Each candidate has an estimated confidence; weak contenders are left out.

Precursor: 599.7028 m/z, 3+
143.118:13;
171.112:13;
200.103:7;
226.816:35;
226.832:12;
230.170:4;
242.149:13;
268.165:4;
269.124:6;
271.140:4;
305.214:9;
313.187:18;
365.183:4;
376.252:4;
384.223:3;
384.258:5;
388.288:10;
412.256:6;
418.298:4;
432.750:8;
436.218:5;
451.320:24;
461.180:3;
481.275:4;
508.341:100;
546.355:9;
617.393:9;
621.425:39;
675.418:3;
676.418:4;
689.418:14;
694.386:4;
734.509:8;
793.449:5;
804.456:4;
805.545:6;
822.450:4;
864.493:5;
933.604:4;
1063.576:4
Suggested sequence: AVAAVNGPIAQALIGK[TMTpro]
P(correct): 50%
Alternatives: AVAAVNGPIAQAILGK[TMTpro] (confidence 50%)
These differ only by I and L, which have the same mass.
Peak assignments, assuming the first: a2 at 143.118; b2 at 171.112; internal-AQ at 200.103; b3 at 242.149; internal-GPI at 268.165; internal-NGP at 269.124; internal-VNG at 271.140; cleaved tag at 305.214; b4 at 313.187; internal-IAQA at 384.223; a5 at 384.258; b5 at 412.256; y1 at 451.320; internal-PIAQA at 481.275; y2 at 508.341; y3 at 621.425; y4 at 734.509; b9 at 793.449; y5 at 805.545; b10 at 864.493; y6 at 933.604

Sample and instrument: The digest was prepared with trypsin. Measurements were performed with Orbitrap Fusion Lumos as the instrument.